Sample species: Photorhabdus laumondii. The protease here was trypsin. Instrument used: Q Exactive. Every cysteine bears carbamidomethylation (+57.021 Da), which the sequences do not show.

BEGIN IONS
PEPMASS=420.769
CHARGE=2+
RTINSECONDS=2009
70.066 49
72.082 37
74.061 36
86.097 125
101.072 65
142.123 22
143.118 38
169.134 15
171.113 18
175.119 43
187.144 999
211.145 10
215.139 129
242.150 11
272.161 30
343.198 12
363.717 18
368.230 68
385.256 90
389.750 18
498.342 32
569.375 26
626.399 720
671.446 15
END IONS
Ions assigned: 175.119 = y1 | 385.256 = y3 | 498.342 = y4 | 569.375 = y5 | 626.399 = y6 | 215.139 = b2 | 272.161 = b3 | 343.198 = b4 | 368.230 = y3-NH3 | 74.061 = a1 | 187.144 = a2 | 143.118 = internal-IG-CO | 171.113 = internal-IG | 211.145 = internal-IP | 242.150 = internal-IGA | 70.066 = P immonium | 86.097 = L/I immonium
Top candidate: TIGAIPLR 0.98
PTMs: none | Theoretical neutral mass: 839.5229 Da | Intensity explained: 93% | Backbone bonds with an ion: 5 of 7 | Precursor neutral mass: 839.523 Da | Stretches of unproven order: T1-I2, P6-L7